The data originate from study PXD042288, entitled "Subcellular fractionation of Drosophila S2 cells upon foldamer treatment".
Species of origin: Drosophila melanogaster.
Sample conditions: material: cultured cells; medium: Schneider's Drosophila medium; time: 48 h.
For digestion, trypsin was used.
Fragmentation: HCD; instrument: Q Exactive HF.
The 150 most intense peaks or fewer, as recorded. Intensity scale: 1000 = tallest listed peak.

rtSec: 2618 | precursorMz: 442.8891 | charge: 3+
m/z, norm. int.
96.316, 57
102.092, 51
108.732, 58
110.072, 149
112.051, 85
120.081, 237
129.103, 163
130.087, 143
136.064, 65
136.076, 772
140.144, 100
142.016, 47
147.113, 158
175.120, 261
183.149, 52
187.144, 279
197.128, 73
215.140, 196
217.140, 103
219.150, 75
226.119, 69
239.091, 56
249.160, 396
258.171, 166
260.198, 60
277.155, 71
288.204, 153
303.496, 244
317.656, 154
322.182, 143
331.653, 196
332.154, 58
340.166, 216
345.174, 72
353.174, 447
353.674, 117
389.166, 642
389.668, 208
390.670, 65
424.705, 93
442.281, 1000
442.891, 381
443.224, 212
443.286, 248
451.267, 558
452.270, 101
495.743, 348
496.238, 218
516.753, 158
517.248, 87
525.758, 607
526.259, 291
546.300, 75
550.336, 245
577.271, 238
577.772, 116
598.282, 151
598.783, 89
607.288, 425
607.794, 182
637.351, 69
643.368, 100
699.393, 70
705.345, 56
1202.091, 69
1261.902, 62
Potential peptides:
1) IYPLHDVYIR with a calcium ion in place of two protons (+37.947 Da); the site is not settled, good
From protein: Small ribosomal subunit protein eS1 (RpS3A, P55830) | Measured neutral mass: 1325.645 Da
Explained peaks: {"136.076": "imm Y", "389.166": "b6^2", "525.758": "y8^2", "451.267": "y3", "607.288": "y9^2", "249.160": "a2", "442.891": "prec^3", "526.259": "y8^2 iso1", "175.120": "y1", "550.336": "y4", "443.224": "prec^3 iso1", "389.668": "b6^2 iso1", "607.794": "y9^2 iso1", "516.753": "y8-H2O^2", "288.204": "y2", "598.282": "y9-H2O^2", "110.072": "imm H", "452.270": "y3 iso1", "598.783": "y9-H2O^2 iso1", "517.248": "y8-NH3^2", "277.155": "b2"}